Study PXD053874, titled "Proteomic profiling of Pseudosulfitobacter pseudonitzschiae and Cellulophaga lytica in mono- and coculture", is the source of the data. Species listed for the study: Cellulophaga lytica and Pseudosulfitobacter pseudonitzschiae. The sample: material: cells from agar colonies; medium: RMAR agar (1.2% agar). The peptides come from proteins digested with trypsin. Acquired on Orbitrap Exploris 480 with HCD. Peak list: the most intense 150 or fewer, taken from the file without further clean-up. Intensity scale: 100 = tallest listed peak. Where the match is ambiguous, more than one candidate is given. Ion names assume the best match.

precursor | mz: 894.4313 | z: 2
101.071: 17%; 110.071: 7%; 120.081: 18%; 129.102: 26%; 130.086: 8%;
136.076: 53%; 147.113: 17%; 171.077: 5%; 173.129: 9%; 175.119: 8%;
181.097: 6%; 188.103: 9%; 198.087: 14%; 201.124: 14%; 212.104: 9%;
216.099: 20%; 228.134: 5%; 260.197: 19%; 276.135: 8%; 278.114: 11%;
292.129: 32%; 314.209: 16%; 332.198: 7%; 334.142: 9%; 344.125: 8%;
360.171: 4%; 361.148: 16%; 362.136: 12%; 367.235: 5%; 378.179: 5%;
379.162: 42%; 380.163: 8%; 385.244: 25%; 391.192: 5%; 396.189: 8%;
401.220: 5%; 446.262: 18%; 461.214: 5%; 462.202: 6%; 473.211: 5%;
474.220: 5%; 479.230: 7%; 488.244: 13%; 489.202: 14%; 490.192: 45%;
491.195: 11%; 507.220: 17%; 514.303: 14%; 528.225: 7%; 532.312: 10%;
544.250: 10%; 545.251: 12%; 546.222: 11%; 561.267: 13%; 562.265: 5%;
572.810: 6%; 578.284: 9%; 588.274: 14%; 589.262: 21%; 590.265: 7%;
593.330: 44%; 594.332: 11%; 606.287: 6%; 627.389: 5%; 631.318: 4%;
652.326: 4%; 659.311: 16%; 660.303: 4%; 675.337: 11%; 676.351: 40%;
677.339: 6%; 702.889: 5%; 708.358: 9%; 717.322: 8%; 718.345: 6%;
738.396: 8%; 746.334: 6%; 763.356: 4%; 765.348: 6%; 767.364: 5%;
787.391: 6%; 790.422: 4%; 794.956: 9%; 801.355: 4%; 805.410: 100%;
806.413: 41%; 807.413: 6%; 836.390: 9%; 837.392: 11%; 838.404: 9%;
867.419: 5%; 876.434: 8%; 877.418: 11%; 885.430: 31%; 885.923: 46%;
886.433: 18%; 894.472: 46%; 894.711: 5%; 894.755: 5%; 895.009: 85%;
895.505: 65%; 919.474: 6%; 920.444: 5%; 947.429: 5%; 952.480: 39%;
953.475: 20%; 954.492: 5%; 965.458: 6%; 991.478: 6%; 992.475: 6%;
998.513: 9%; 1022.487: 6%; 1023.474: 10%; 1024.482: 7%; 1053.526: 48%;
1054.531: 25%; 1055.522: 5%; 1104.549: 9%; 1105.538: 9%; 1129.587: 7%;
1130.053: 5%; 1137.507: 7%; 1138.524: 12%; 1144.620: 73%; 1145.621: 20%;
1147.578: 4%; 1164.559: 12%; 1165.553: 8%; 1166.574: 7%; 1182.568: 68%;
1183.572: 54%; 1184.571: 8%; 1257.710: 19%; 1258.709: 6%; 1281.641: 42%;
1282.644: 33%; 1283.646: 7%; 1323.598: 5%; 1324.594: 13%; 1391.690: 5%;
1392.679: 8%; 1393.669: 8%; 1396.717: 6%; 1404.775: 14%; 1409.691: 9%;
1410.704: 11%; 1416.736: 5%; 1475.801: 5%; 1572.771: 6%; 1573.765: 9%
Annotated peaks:
m/z 147.113: y1 +K
m/z 260.197: y2 +L
m/z 446.262: y4 +GE
m/z 593.330: y5 +F
m/z 708.358: y6 +D
m/z 805.410: y7 +P
m/z 952.480: y8 +F
m/z 1053.526: y9 +T
m/z 1182.568: y10 +E
m/z 1281.641: y11 +V
m/z 1409.691: y12 +Q
m/z 1572.771: y13 +Y
m/z 216.099: b2 +QS
m/z 379.162: b3 +Y
m/z 507.220: b4 +Q
m/z 606.287: b5 +V
m/z 129.102: y1-18
m/z 130.086: y1-17
m/z 1164.559: y10-18
m/z 1391.690: y12-18
m/z 1392.679: y12-17
m/z 198.087: b2-18
m/z 361.148: b3-18
m/z 362.136: b3-17
m/z 490.192: b4-17
m/z 588.274: b5-18
m/z 589.262: b5-17
m/z 717.322: b6-18
m/z 1324.594: b11-18
m/z 101.071: a1
m/z 188.103: a2
m/z 885.430: precursor-18(2+)
m/z 885.923: precursor-17(2+)
m/z 228.134: internal-QV
m/z 292.129: internal-YQ
m/z 334.142: internal-FGE
m/z 546.222: internal-PDFGE
m/z 120.081: imm(F)
m/z 136.076: imm(Y)
m/z 380.163: b3 iso1
m/z 491.195: b4-17 iso1
m/z 590.265: b5-17 iso1
m/z 594.332: y5 iso1
m/z 806.413: y7 iso1
m/z 807.413: y7 iso2
m/z 953.475: y8 iso1
m/z 1054.531: y9 iso1
m/z 1165.553: y10-18 iso1
m/z 1183.572: y10 iso1
m/z 1184.571: y10 iso2
m/z 1282.644: y11 iso1
m/z 1283.646: y11 iso2
m/z 1410.704: y12 iso1
m/z 1573.765: y13 iso1
Match: QSYQVETFPDFGELK, very high, 99%
Share of listed intensity explained: 54%
Bonds covered: 12 of 14
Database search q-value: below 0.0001
Protein's organism: Cellulophaga lytica